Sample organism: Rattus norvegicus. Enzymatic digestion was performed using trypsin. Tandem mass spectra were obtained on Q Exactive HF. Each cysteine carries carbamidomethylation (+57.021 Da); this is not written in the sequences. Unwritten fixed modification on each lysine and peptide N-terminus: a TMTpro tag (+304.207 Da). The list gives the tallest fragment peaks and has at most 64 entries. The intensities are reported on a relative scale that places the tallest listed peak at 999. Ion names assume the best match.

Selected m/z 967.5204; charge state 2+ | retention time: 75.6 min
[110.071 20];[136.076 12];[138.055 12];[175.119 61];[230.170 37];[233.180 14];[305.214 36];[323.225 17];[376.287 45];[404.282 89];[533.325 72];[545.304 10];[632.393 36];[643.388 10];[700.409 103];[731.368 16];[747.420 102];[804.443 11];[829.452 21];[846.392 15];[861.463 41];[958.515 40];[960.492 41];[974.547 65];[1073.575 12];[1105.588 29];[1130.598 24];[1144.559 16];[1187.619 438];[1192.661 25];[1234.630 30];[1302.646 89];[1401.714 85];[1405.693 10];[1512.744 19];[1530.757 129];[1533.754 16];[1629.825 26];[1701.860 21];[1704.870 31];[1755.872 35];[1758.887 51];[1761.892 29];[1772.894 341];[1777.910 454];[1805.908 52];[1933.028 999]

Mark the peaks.
175.119: y_1 | 305.214: whole tag | 376.287: a_1 | 404.282: b_1 | 533.325: b_2 | 632.393: b_3 | 643.388: y_6 | 700.409: y_7 | 747.420: b_4 | 804.443: b_5 | 829.452: y_8 | 861.463: b_6 | 958.515: precursor-H2O^2 | 960.492: y_9 | 974.547: b_7 | 1073.575: y_10 | 1105.588: b_8 | 1130.598: y_11 | 1187.619: y_12 | 1234.630: b_9 | 1302.646: y_13 | 1401.714: y_14 | 1405.693: b_12 | 1512.744: y_15-H2O | 1530.757: y_15 | 1533.754: b_13

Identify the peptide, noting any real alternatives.
1. VEVDGGIMEGGGQILR - near certain